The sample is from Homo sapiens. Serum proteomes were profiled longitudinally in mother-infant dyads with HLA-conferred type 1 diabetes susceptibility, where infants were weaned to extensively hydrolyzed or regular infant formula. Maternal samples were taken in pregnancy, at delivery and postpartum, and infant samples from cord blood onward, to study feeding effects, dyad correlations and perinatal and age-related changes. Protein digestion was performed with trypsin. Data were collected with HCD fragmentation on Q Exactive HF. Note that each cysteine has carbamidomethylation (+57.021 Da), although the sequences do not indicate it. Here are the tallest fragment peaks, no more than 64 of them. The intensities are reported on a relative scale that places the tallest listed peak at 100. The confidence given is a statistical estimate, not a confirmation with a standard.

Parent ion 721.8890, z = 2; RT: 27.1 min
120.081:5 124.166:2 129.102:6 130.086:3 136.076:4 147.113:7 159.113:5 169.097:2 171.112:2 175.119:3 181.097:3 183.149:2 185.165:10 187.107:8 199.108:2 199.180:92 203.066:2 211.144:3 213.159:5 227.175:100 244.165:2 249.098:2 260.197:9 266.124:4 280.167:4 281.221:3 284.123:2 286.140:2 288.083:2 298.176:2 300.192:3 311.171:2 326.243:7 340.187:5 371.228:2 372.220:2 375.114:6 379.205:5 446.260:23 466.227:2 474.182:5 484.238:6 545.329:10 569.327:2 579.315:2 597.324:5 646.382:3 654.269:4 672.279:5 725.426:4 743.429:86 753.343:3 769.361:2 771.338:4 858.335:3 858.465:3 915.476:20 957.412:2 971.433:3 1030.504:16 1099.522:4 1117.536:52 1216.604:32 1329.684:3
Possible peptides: {"ILVSDGDPTVGELK": "very high"}
Theoretical neutral mass: 1441.7664 Da; Mass error: -2.1 ppm; Explained intensity: 86%; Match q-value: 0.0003; Source protein: Inter-alpha-trypsin inhibitor heavy chain H2 (ITIH2, P19823); Position in protein: 417-430; Termini: one end was not made by the enzyme
Assigned peaks:
120.081 5 none
124.166 2 none
129.102 6 y1-H2O
130.086 3 y1-NH3
136.076 4 none
147.113 7 y1
159.113 5 int. VS-CO
169.097 2 int. VS-H2O
171.112 2 int. PT-CO
175.119 3 none
181.097 3 int. PT-H2O
183.149 2 none
185.165 10 int. LV-CO
187.107 8 int. VS
199.108 2 int. PT
199.180 92 a2
203.066 2 int. SD
211.144 3 none
213.159 5 int. LV
227.175 100 b2
244.165 2 none
249.098 2 none
260.197 9 y2
266.124 4 none
280.167 4 int. PTV-H2O
281.221 3 none
284.123 2 none
286.140 2 int. VGE
288.083 2 int. DGD
298.176 2 int. PTV
300.192 3 int. LVS
311.171 2 none
326.243 7 b3
340.187 5 none
371.228 2 y3-H2O
372.220 2 y7(2+)
375.114 6 int. SDGD
379.205 5 none
446.260 23 y4
466.227 2 none
474.182 5 none
484.238 6 int. PTVGE
545.329 10 y5
569.327 2 none
579.315 2 none
597.324 5 int. PTVGEL
646.382 3 y6
654.269 4 none
672.279 5 none
725.426 4 none
743.429 86 y7
753.343 3 none
769.361 2 none
771.338 4 none
858.335 3 none
858.465 3 none
915.476 20 y9
957.412 2 none
971.433 3 none
1030.504 16 y10
1099.522 4 y11-H2O
1117.536 52 y11
1216.604 32 y12
1329.684 3 y13